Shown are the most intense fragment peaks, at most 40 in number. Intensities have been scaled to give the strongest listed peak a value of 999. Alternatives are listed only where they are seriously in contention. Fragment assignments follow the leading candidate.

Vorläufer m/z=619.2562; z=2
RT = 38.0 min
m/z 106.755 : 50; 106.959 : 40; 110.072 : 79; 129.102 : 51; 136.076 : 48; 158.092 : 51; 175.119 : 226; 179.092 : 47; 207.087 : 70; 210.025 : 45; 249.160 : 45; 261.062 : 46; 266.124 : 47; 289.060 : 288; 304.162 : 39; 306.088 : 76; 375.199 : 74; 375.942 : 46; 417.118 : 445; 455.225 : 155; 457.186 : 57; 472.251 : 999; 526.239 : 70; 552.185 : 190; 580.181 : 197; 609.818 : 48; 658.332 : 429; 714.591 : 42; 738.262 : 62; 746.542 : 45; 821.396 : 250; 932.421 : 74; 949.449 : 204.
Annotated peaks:
472.251,y4
417.118,b3
658.332,y5
289.060,b2
821.396,y6
175.119,y1
949.449,y7
580.181,b4
552.185,a4
455.225,y4-NH3
110.072,Imm-H
375.199,y3
932.421,y7-NH3
158.092,y1-NH3
136.076,Imm-Y
266.124,internal HQ
261.062,a2
304.162,y2
What it could be:
1. C[Trioxidation]HQYWPAER: 85%
PTMs: trioxidation on C1; Monoisotopic mass: 1236.4982 Da; Mass error: -0.3 ppm; Share of listed intensity explained: 83%; Bonds covered: 7 of 8; Neutral mass: 1236.498 Da

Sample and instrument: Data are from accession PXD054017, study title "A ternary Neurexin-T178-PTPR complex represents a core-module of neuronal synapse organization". The study covers Mus musculus and Rattus norvegicus. The sample: genotype: T178B knockdown (shRNA); treatment: affinity purification with anti-PTPRS; method: Q Exactive HF-X, HCD top25. Peptides were produced with trypsin as the protease.